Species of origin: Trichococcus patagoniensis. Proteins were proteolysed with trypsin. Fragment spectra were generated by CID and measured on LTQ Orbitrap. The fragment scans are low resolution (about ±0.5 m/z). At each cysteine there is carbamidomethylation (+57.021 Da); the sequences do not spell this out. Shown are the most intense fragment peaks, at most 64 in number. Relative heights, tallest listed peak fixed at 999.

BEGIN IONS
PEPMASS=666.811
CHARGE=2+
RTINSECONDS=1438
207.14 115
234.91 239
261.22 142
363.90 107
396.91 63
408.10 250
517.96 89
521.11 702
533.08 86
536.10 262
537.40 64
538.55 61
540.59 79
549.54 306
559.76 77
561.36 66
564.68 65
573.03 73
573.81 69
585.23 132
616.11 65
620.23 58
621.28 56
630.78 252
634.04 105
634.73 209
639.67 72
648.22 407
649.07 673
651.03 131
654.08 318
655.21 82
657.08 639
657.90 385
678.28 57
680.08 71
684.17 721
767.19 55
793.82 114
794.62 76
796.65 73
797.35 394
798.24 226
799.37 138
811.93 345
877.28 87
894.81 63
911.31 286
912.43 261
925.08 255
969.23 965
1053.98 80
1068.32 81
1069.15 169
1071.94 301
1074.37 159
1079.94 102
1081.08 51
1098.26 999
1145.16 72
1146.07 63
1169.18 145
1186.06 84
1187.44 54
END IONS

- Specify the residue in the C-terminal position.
  Lysine (K)

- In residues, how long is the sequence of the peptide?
  The peptide is 11 residues long.

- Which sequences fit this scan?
  YAEGDLYLM(+15.99)NK
Confidence in the match: high, 99%

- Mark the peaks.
  1098.26: y9+
969.23: y8+
684.17: y5+
521.11: y4+
649.07: b6+
797.35: y6+
811.93: b7+
549.54: y9++
536.10: b5+
925.08: b8+
408.10: y3+
234.91: b2+
798.24: y6+ M+1
1169.18: y10+ or b10-NH3+
261.22: y2+
585.23: y10++
363.90: b3+
517.96: b5-H2O+
540.59: y9-H2O++

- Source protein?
  Glycosyltransferase involved in cell wall biosynthesis (C8U37_10238, A0A2T5IQ25), residues 219 to 229.